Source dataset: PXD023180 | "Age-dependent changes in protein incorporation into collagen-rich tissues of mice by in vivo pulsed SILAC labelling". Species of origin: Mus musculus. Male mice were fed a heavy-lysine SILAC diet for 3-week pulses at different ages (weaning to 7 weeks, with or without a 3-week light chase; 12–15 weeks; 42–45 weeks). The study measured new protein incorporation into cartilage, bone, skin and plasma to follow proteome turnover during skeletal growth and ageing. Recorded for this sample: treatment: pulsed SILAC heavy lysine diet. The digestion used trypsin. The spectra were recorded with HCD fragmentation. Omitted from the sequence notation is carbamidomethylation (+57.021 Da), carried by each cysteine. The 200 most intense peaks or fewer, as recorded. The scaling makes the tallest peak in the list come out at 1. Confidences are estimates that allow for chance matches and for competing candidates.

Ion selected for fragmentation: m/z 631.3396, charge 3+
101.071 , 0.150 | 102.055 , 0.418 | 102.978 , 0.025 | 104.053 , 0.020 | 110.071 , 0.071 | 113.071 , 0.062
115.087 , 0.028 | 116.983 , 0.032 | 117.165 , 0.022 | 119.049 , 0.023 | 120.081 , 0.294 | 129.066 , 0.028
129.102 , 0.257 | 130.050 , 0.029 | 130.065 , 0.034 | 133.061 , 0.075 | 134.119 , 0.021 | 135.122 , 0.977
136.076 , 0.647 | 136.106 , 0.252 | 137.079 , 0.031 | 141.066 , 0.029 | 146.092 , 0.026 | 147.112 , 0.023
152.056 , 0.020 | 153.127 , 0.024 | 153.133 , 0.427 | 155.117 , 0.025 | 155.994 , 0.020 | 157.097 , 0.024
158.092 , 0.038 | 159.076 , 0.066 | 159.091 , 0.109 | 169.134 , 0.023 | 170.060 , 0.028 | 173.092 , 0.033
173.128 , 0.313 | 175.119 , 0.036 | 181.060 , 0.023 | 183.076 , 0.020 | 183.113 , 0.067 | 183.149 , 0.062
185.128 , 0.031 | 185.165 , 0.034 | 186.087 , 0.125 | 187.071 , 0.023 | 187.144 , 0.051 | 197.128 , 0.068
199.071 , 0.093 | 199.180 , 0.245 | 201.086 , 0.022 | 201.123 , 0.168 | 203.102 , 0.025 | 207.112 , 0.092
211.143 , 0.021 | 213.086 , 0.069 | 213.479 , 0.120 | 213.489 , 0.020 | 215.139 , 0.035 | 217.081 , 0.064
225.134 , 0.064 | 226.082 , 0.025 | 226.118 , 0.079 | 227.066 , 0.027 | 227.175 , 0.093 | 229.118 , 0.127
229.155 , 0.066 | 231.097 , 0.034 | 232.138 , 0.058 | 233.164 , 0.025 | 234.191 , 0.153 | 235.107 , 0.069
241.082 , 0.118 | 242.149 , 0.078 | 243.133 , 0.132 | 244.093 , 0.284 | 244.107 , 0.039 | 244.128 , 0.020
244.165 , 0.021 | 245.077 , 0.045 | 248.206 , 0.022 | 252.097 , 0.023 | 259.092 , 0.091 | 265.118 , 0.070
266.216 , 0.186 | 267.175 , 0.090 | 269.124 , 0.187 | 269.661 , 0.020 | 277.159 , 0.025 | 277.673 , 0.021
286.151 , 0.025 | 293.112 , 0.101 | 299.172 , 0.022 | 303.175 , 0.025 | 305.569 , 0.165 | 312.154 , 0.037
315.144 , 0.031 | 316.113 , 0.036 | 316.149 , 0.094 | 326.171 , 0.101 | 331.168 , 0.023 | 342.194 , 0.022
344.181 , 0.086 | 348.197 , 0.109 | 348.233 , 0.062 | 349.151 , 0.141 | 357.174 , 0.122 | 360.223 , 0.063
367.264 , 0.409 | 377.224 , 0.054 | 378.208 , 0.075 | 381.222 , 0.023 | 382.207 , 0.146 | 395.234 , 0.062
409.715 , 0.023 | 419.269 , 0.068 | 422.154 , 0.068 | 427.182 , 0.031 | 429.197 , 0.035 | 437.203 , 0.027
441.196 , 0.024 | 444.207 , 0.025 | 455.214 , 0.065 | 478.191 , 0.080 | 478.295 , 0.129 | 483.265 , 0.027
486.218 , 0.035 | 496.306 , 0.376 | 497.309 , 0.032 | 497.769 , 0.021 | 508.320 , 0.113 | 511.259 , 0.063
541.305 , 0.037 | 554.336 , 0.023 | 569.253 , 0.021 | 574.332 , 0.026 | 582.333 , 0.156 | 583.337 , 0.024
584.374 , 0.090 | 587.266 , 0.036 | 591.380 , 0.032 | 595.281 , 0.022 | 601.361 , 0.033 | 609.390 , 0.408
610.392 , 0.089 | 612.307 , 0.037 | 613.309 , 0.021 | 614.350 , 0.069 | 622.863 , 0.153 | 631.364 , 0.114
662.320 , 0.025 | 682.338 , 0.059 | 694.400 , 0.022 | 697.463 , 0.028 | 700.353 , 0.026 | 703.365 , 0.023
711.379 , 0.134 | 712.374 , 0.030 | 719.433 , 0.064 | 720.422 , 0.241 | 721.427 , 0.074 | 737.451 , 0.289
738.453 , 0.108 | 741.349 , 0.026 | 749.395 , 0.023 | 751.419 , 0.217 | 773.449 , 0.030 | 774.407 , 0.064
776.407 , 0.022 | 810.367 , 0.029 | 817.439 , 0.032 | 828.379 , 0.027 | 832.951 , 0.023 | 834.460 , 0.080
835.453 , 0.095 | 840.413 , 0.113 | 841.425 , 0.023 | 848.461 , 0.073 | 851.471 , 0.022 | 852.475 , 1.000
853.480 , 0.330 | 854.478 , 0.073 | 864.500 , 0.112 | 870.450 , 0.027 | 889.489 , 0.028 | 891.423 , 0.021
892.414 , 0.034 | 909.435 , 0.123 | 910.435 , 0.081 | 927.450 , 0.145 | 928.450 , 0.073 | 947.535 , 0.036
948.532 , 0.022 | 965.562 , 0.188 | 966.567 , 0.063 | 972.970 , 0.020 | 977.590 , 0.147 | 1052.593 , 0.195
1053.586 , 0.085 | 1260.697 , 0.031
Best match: VK[Label:13C(6)]NAYEESLDQLETLK[Label:13C(6)], 0.99
Formula: C70[13C]12H134N20O30 | Calculated monoisotopic mass: 1890.9977 Da | Mass error: -0.4 ppm | Intensity explained: 65% | Bonds covered: 14 of 15 | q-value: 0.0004 | Taxon: Mus musculus | Order taken from the database: V1-K2
Fragment ions: 852.475 [y7] | 135.122 [y1-H2O] | 136.076 [imm Y] | 153.133 [y1] | 102.055 [imm E] | 367.264 [y3] | 609.390 [y5] | 496.306 [y4] | 853.480 [y7 M+1] | 173.128 [int SL-CO] | 737.451 [y6] | 244.093 [int DQ] | 136.106 [y1-NH3] | 720.422 [y6-NH3] | 1052.593 [y9] | 965.562 [y8] | 266.216 [y2] | 201.123 [int SL] | 582.333 [b5] | 234.191 [b2] | 101.071 [imm Q] | 927.450 [b8] | 349.151 [int NAY] | 711.379 [b6] | 243.133 [int LE] | 478.295 [y4-H2O] | 229.118 [int LD] | 186.087 [int NA] | 909.435 [b8-H2O] | 357.174 [int LDQ] | 241.082 [int EE-H2O] | 840.413 [b7] | 738.453 [y6 M+1] | 293.112 [int YE] | 326.171 [int LET-H2O] | 835.453 [y7-NH3] | 316.149 [int SLD] | 199.071 [int ES-H2O] | 207.112 [int AY-CO] | 259.092 [int EE] | 610.392 [y5 M+1] | 344.181 [int LET] | 910.435 [b8-H2O M+1] | 478.191 [int NAYE] | 834.460 [y7-H2O] | 242.149 [int QL] | 721.427 [y6-NH3 M+1] | 928.450 [b8 M+1] | 854.478 [y7 M+2] | 265.118 [int YE-CO] | 235.107 [int AY] | 213.086 [int ET-H2O] | 422.154 [int YEE] | 197.128 [int TL-H2O] | 419.269 [b4] | 183.113 [int SL-H2O] | 217.081 [int ES] | 719.433 [y6-H2O] | 360.223 [y6-H2O²⁺] | 966.567 [y8 M+1] | 348.233 [b3] | 187.144 [int TL-CO] | 158.092 [int NA-CO] | 215.139 [int TL] | 486.218 [int DQLE] | 231.097 [int ET] | 497.309 [y4 M+1] | 591.380 [y5-H2O] | 137.079 [imm Y M+1] | 870.450 [b15²⁺] | 483.265 [int K[Label:13C(6)]NAY] | 444.207 [int SLDQ] | 203.102 [int ET-CO] | 583.337 [b5 M+1] | 554.336 [a5] | 248.206 [y2-H2O]